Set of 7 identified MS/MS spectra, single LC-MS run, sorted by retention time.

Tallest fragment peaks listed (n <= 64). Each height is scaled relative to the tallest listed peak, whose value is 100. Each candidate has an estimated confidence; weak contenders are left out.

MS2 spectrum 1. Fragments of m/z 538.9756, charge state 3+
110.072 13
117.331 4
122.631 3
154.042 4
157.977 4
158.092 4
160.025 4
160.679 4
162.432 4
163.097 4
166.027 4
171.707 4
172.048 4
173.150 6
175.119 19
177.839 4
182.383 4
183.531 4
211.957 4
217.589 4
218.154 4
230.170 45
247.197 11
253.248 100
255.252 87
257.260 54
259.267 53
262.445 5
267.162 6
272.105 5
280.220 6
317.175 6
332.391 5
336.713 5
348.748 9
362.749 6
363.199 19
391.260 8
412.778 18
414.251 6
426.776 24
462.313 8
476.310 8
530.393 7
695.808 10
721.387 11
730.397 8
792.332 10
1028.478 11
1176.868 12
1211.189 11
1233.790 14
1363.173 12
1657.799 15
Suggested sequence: (+229.16)-K(+229.16)HGAVWDTSR
Conf.: 0.99
Mods: a TMT 6/10/11-plex tag on the N-terminus and a TMT 6/10/11-plex tag on K1; Calculated mass: 1613.9044 Da; Error: +0.4 ppm; From protein: Expansin-like A2 (KIW84_074091, A0A9D4ZY63)
What each peak is:
110.072 13 immonium H
117.331 4 ?
122.631 3 ?
154.042 4 ?
157.977 4 ?
158.092 4 y1-NH3
160.025 4 ?
160.679 4 ?
162.432 4 ?
163.097 4 ?
166.027 4 ?
171.707 4 ?
172.048 4 ?
173.150 6 ?
175.119 19 y1
177.839 4 ?
182.383 4 ?
183.531 4 ?
211.957 4 ?
217.589 4 ?
218.154 4 ?
230.170 45 tag ion
247.197 11 ?
253.248 100 ?
255.252 87 ?
257.260 54 ?
259.267 53 ?
262.445 5 ?
267.162 6 ?
272.105 5 ?
280.220 6 ?
317.175 6 ?
332.391 5 ?
336.713 5 ?
348.748 9 ?
362.749 6 b2++
363.199 19 y3
391.260 8 b3++
412.778 18 ?
414.251 6 ?
426.776 24 b4++
462.313 8 ?
476.310 8 b5++
530.393 7 ?
695.808 10 ?
721.387 11 ?
730.397 8 ?
792.332 10 ?
1028.478 11 y9
1176.868 12 ?
1211.189 11 ?
1233.790 14 ?
1363.173 12 ?
1657.799 15 ?

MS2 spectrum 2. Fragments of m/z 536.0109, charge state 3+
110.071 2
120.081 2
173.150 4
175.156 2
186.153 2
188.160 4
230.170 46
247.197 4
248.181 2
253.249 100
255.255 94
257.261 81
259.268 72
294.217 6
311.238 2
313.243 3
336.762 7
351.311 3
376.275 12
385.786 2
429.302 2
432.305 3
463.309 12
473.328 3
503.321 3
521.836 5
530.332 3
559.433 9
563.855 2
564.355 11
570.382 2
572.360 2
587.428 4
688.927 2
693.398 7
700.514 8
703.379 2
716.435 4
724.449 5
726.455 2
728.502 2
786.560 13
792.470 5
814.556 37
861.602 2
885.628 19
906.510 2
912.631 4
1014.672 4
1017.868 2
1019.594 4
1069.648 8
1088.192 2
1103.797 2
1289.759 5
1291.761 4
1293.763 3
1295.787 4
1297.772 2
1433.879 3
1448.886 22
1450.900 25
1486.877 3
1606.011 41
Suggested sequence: (+229.16)-K(+229.16)LNVETSK(+229.16)
Conf.: 0.99
Mods: a TMT 6/10/11-plex tag on the N-terminus, a TMT 6/10/11-plex tag on K1 and a TMT 6/10/11-plex tag on K8; Calculated mass: 1605.0070 Da; Error: +2.4 ppm; From protein: Clathrin light chain (KIW84_072924, A0A9D4ZWM2)
What each peak is:
110.071 2 ?
120.081 2 ?
173.150 4 ?
175.156 2 ?
186.153 2 ?
188.160 4 ?
230.170 46 tag ion
247.197 4 ?
248.181 2 ?
253.249 100 ?
255.255 94 ?
257.261 81 ?
259.268 72 ?
294.217 6 b1++
311.238 2 ?
313.243 3 ?
336.762 7 ?
351.311 3 ?
376.275 12 y1
385.786 2 ?
429.302 2 ?
432.305 3 ?
463.309 12 y2
473.328 3 ?
503.321 3 ?
521.836 5 b5++
530.332 3 parent-NH3+++
559.433 9 a1
563.855 2 ?
564.355 11 y3
570.382 2 ?
572.360 2 b6++
587.428 4 b1
688.927 2 ?
693.398 7 y4
700.514 8 b2
703.379 2 ?
716.435 4 ?
724.449 5 ?
726.455 2 ?
728.502 2 ?
786.560 13 a3
792.470 5 y5
814.556 37 b3
861.602 2 ?
885.628 19 ?
906.510 2 y6
912.631 4 ?
1014.672 4 ?
1017.868 2 ?
1019.594 4 y7
1069.648 8 ?
1088.192 2 ?
1103.797 2 ?
1289.759 5 ?
1291.761 4 ?
1293.763 3 ?
1295.787 4 ?
1297.772 2 ?
1433.879 3 ?
1448.886 22 ?
1450.900 25 ?
1486.877 3 ?
1606.011 41 parent

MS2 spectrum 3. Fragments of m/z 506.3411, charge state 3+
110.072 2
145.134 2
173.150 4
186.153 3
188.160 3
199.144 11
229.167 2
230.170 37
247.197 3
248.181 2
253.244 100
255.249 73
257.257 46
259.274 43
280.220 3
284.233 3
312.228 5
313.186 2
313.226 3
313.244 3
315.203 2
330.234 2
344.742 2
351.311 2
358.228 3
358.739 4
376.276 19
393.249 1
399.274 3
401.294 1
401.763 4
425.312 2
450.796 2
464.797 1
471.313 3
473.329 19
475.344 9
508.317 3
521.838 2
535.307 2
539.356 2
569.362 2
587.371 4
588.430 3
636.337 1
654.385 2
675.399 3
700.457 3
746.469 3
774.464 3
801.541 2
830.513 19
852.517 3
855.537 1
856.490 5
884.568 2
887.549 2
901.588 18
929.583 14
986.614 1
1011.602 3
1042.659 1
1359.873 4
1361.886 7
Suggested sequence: (+229.16)-K(+229.16)ENVLVK(+229.16)
Conf.: 0.90
Mods: a TMT 6/10/11-plex tag on the N-terminus, a TMT 6/10/11-plex tag on K1 and a TMT 6/10/11-plex tag on K7; Calculated mass: 1515.9957 Da; Error: +3.8 ppm; From protein: Uncharacterized protein (KIW84_070549, A0A9D4VH08)
What each peak is:
110.072 2 ?
145.134 2 ?
173.150 4 ?
186.153 3 ?
188.160 3 ?
199.144 11 ?
229.167 2 ?
230.170 37 tag ion
247.197 3 ?
248.181 2 ?
253.244 100 ?
255.249 73 ?
257.257 46 ?
259.274 43 ?
280.220 3 ?
284.233 3 ?
312.228 5 ?
313.186 2 ?
313.226 3 ?
313.244 3 ?
315.203 2 ?
330.234 2 ?
344.742 2 ?
351.311 2 ?
358.228 3 ?
358.739 4 b2++
376.276 19 y1
393.249 1 ?
399.274 3 ?
401.294 1 ?
401.763 4 ?
425.312 2 ?
450.796 2 ?
464.797 1 ?
471.313 3 ?
473.329 19 ?
475.344 9 y2
508.317 3 ?
521.838 2 b5++
535.307 2 ?
539.356 2 ?
569.362 2 ?
587.371 4 ?
588.430 3 y3
636.337 1 ?
654.385 2 ?
675.399 3 ?
700.457 3 ?
746.469 3 ?
774.464 3 ?
801.541 2 y5
830.513 19 b3
852.517 3 ?
855.537 1 ?
856.490 5 ?
884.568 2 ?
887.549 2 ?
901.588 18 a4
929.583 14 b4
986.614 1 ?
1011.602 3 ?
1042.659 1 b5
1359.873 4 ?
1361.886 7 ?

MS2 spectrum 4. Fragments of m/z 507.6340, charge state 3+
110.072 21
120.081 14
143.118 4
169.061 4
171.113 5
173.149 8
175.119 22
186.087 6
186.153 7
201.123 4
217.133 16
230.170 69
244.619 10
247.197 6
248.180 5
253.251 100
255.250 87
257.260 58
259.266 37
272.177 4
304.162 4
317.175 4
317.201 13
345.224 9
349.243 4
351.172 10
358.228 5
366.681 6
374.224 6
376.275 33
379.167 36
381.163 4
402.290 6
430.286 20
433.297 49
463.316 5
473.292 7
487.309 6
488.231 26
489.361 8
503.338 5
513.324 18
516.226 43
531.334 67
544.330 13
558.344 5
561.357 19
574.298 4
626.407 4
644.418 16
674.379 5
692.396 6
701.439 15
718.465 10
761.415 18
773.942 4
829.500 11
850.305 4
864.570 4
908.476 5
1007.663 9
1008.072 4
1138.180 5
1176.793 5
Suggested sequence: (+229.16)-SLTIGQMQGK(+229.16)
Conf.: 0.99
Mods: a TMT 6/10/11-plex tag on the N-terminus and a TMT 6/10/11-plex tag on K10; Calculated mass: 1519.8798 Da; Error: +0.2 ppm; From protein: Protein phosphatase methylesterase 1 (KIW84_025482, A0A9D4YKK5)
What each peak is:
110.072 21 ?
120.081 14 ?
143.118 4 ?
169.061 4 ?
171.113 5 ?
173.149 8 ?
175.119 22 ?
186.087 6 ?
186.153 7 ?
201.123 4 ?
217.133 16 ?
230.170 69 tag ion
244.619 10 ?
247.197 6 ?
248.180 5 ?
253.251 100 ?
255.250 87 ?
257.260 58 ?
259.266 37 ?
272.177 4 ?
304.162 4 ?
317.175 4 ?
317.201 13 b1
345.224 9 ?
349.243 4 ?
351.172 10 ?
358.228 5 ?
366.681 6 ?
374.224 6 ?
376.275 33 y1
379.167 36 ?
381.163 4 ?
402.290 6 a2
430.286 20 b2
433.297 49 y2
463.316 5 ?
473.292 7 ?
487.309 6 ?
488.231 26 ?
489.361 8 ?
503.338 5 a3
513.324 18 b3-H2O
516.226 43 ?
531.334 67 b3
544.330 13 y3-NH3
558.344 5 ?
561.357 19 y3
574.298 4 ?
626.407 4 b4-H2O
644.418 16 b4
674.379 5 ?
692.396 6 y4
701.439 15 b5
718.465 10 ?
761.415 18 ?
773.942 4 ?
829.500 11 b6
850.305 4 ?
864.570 4 ?
908.476 5 ?
1007.663 9 ?
1008.072 4 ?
1138.180 5 ?
1176.793 5 ?

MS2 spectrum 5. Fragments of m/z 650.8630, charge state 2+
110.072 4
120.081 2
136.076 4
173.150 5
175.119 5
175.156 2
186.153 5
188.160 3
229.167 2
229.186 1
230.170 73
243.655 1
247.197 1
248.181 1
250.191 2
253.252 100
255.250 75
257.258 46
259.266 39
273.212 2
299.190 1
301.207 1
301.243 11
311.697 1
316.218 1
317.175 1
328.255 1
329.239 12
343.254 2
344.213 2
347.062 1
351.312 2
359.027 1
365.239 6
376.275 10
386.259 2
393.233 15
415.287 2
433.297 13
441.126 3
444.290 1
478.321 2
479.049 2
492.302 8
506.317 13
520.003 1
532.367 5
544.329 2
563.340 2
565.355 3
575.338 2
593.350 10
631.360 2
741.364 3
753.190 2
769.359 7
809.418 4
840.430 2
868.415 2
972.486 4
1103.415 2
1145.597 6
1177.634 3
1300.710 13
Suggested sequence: [+229.1629]-VYC[+45.9877]QVGK[+229.1629]
Conf.: 0.90
What each peak is:
110.072 4 ?
120.081 2 ?
136.076 4 immonium Y
173.150 5 ?
175.119 5 ?
175.156 2 ?
186.153 5 ?
188.160 3 ?
229.167 2 ?
229.186 1 ?
230.170 73 tag ion
243.655 1 ?
247.197 1 ?
248.181 1 ?
250.191 2 ?
253.252 100 ?
255.250 75 ?
257.258 46 ?
259.266 39 ?
273.212 2 ?
299.190 1 ?
301.207 1 ?
301.243 11 a1
311.697 1 ?
316.218 1 ?
317.175 1 ?
328.255 1 ?
329.239 12 b1
343.254 2 ?
344.213 2 ?
347.062 1 ?
351.312 2 ?
359.027 1 ?
365.239 6 ?
376.275 10 y1
386.259 2 ?
393.233 15 ?
415.287 2 y2-H2O
433.297 13 y2
441.126 3 ?
444.290 1 ?
478.321 2 ?
479.049 2 ?
492.302 8 b2
506.317 13 ?
520.003 1 ?
532.367 5 y3
544.329 2 ?
563.340 2 ?
565.355 3 ?
575.338 2 ?
593.350 10 ?
631.360 2 ?
741.364 3 a4
753.190 2 ?
769.359 7 b4
809.418 4 y5
840.430 2 ?
868.415 2 ?
972.486 4 y6
1103.415 2 ?
1145.597 6 ?
1177.634 3 ?
1300.710 13 parent

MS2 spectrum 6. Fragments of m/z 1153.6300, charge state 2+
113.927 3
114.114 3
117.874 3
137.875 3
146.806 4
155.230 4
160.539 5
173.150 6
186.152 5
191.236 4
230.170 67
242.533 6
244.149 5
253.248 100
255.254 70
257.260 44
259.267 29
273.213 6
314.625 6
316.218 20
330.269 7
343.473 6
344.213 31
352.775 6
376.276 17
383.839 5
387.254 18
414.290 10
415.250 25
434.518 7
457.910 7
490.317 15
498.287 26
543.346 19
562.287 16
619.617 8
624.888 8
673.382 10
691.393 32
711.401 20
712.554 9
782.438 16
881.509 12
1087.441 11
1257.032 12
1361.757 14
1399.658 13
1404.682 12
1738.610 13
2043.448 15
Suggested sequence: (+229.16)-NAM(+15.99)VGGAVTGALASAVSNNK(+229.16)
Conf.: 0.90
Mods: a TMT 6/10/11-plex tag on the N-terminus, oxidation on M3 and a TMT 6/10/11-plex tag on K20; Calculated mass: 2305.2466 Da; Error: -0.5 ppm; From protein: Outer envelope pore protein 16 (KIW84_057846, A0A9D4X498)
What each peak is:
113.927 3 ?
114.114 3 ?
117.874 3 ?
137.875 3 ?
146.806 4 ?
155.230 4 ?
160.539 5 ?
173.150 6 ?
186.152 5 ?
191.236 4 ?
230.170 67 tag ion
242.533 6 ?
244.149 5 ?
253.248 100 ?
255.254 70 ?
257.260 44 ?
259.267 29 ?
273.213 6 ?
314.625 6 ?
316.218 20 a1
330.269 7 ?
343.473 6 ?
344.213 31 b1
352.775 6 ?
376.276 17 y1
383.839 5 ?
387.254 18 a2
414.290 10 ?
415.250 25 b2
434.518 7 ?
457.910 7 ?
490.317 15 y2
498.287 26 b3-CH4SO
543.346 19 ?
562.287 16 b3
619.617 8 ?
624.888 8 ?
673.382 10 y4-H2O
691.393 32 y4
711.401 20 b6-CH4SO
712.554 9 ?
782.438 16 b7-CH4SO
881.509 12 b8-CH4SO
1087.441 11 ?
1257.032 12 ?
1361.757 14 y12
1399.658 13 ?
1404.682 12 ?
1738.610 13 ?
2043.448 15 ?

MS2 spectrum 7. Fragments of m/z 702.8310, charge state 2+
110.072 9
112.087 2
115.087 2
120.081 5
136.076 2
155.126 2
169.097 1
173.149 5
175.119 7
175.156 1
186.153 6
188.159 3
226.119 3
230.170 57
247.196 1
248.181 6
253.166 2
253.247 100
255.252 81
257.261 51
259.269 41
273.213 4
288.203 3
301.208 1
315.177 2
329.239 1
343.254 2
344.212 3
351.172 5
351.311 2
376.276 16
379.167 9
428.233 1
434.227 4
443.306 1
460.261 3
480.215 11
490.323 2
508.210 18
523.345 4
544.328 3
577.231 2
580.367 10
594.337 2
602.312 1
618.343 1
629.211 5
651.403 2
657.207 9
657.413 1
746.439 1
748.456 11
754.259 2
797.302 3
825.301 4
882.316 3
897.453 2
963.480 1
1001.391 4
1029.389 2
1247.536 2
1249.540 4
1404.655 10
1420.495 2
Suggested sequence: [+229.1629]-C[+45.9877]EC[+45.9877]PAGFK[+229.1629]
Conf.: 0.90
From protein: Vacuolar-sorting receptor 1 (KIW84_065788, A0A9D4WDZ6)
What each peak is:
110.072 9 ?
112.087 2 ?
115.087 2 ?
120.081 5 immonium F
136.076 2 ?
155.126 2 ?
169.097 1 ?
173.149 5 ?
175.119 7 ?
175.156 1 ?
186.153 6 ?
188.159 3 ?
226.119 3 internal-PAG
230.170 57 tag ion
247.196 1 ?
248.181 6 ?
253.166 2 ?
253.247 100 ?
255.252 81 ?
257.261 51 ?
259.269 41 ?
273.213 4 ?
288.203 3 ?
301.208 1 ?
315.177 2 ?
329.239 1 ?
343.254 2 ?
344.212 3 ?
351.172 5 a1
351.311 2 ?
376.276 16 y1
379.167 9 b1
428.233 1 ?
434.227 4 ?
443.306 1 ?
460.261 3 ?
480.215 11 a2
490.323 2 ?
508.210 18 b2
523.345 4 y2
544.328 3 ?
577.231 2 ?
580.367 10 y3
594.337 2 ?
602.312 1 ?
618.343 1 ?
629.211 5 a3
651.403 2 y4
657.207 9 b3
657.413 1 ?
746.439 1 ?
748.456 11 y5
754.259 2 b4
797.302 3 a5
825.301 4 b5
882.316 3 b6
897.453 2 y6
963.480 1 ?
1001.391 4 a7
1029.389 2 b7
1247.536 2 ?
1249.540 4 ?
1404.655 10 parent
1420.495 2 ?

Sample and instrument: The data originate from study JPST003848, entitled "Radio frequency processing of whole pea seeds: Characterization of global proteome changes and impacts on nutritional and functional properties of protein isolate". Derived from Lathyrus oleraceus subsp. oleraceus. Enzyme: trypsin. Instrument | Q Exactive.